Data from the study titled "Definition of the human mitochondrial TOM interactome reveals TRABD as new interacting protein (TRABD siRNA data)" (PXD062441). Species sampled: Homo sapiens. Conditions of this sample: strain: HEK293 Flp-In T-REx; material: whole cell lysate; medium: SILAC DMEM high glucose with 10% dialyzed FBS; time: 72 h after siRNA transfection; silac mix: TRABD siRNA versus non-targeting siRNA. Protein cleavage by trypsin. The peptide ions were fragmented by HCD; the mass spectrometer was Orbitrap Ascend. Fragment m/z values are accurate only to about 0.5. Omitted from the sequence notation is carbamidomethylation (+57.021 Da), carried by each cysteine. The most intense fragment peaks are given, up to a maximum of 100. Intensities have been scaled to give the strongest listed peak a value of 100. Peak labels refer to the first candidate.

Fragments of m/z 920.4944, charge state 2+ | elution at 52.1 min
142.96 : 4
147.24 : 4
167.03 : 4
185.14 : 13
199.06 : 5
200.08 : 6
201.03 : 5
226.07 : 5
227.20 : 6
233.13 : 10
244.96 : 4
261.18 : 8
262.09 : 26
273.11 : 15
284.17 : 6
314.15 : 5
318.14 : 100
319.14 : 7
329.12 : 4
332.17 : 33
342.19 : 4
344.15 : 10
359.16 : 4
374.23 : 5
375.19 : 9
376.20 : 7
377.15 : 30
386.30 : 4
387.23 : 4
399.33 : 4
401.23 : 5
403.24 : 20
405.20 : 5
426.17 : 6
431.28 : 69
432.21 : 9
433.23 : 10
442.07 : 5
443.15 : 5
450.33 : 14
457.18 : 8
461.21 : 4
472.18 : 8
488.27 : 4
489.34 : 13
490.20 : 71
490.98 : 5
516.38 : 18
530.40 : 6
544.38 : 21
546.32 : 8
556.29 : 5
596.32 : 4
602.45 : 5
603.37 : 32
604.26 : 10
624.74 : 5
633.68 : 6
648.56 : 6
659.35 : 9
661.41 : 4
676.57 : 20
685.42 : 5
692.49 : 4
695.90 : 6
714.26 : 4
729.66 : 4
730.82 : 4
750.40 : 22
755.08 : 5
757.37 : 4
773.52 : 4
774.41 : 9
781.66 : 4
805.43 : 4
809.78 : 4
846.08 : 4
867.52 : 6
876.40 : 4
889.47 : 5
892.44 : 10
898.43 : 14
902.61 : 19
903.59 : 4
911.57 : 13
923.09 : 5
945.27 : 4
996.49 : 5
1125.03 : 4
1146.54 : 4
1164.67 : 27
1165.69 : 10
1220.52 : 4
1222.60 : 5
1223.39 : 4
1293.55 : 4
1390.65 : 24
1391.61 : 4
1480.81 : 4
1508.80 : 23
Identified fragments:
185.14	y1 or a2
284.17	b3
314.15	y2-H2O
332.17	y2
433.23	b4-NH3
450.33	b4
461.21	y3
530.40	b5-NH3
556.29	y4-H2O
659.35	b6-NH3
676.57	b6
695.90	y12++
773.52	b7
911.57	p-H2O++
996.49	y8
1146.54	y10-H2O
1164.67	y10
1293.55	y11
1390.65	y12
1391.61	y12 isotope
1480.81	a14
1508.80	b14
Possible sequences:
1) LVAR(+10.01)PEPATGYTLEFR(+10.01) (prob. 99%)
Monoisotopic mass: 1838.9794 Da
Share of listed intensity explained: 23%
Neutral mass: 1838.974 Da